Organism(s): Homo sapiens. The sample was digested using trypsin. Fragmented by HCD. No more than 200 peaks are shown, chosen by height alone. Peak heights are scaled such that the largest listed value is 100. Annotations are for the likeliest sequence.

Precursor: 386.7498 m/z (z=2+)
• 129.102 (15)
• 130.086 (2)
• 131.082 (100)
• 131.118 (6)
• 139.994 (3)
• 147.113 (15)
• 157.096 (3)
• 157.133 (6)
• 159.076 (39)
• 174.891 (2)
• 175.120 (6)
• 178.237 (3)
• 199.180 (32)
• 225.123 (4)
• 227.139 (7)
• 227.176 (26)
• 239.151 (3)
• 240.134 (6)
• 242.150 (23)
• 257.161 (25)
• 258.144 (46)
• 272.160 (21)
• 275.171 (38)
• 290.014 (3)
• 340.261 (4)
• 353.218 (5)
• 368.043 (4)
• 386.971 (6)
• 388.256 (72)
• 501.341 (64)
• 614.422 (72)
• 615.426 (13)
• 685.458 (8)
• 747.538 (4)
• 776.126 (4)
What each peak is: 147.113: y1; 275.171: y2; 501.341: y4; 614.422: y5; 685.458: y6; 159.076: b2; 272.160: b3; 129.102: y1-H2O; 130.086: y1-NH3; 257.161: y2-H2O; 258.144: y2-NH3; 131.082: a2; 199.180: int LI-CO; 227.176: int LI; 242.150: int IQ; 340.261: int LII; 615.426: y5 isotope
Top hit: SALIIQK [secure]
Cleavages seen: 5 of 6
Protein match: IQ calmodulin-binding motif-containing protein 1 (IQCB1, Q15051)
Neutral mass: 771.485 Da
Stretches of unproven order: none